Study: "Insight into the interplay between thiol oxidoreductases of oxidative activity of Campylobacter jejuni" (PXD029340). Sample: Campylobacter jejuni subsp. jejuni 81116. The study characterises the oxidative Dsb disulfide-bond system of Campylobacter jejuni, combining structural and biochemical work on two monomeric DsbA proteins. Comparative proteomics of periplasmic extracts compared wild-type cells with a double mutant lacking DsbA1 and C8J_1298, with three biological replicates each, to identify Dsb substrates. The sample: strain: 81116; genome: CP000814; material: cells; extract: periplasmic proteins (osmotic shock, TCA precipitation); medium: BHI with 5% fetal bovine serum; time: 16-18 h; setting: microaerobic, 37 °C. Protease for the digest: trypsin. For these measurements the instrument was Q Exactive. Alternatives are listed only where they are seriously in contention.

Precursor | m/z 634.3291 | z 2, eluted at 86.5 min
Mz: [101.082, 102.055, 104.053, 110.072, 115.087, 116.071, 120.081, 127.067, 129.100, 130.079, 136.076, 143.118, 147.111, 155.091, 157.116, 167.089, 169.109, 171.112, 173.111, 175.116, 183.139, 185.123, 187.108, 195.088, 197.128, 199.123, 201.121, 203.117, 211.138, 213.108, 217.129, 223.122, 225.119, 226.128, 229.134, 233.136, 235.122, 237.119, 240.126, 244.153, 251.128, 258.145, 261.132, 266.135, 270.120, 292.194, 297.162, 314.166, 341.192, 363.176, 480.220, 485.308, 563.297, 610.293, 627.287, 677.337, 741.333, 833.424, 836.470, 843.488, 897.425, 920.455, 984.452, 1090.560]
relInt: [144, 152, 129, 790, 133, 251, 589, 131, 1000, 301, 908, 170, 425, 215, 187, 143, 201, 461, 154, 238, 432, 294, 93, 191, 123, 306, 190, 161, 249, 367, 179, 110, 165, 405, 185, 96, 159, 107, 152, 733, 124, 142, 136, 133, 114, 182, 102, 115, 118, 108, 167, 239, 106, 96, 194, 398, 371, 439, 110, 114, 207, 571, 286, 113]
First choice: LGLSGVNFAM[+15.9949]SR (99%)
Modifications: oxidation on M10
Elemental formula: C54H90N16O17S
Theoretical neutral mass: 1266.6391 Da
Error: +3.6 ppm
Intensity explained: 27%
Bond coverage: 7 of 11
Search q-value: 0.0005
Observed mass: 1266.644 Da
Peak annotations:
| m/z | ion |
|---|---|
| 104.053 | immonium M |
| 120.081 | immonium F |
| 143.118 | a2 |
| 171.112 | b2 |
| 175.116 | y1 |
| 480.220 | y4 |
| 627.287 | y5 |
| 677.337 | y6-CH4SO |
| 741.333 | y6 |
| 833.424 | y8-CH4SO |
| 897.425 | y8 |
| 920.455 | y9-CH4SO |
| 984.452 | y9 |
| 1090.560 | y11-CH4SO |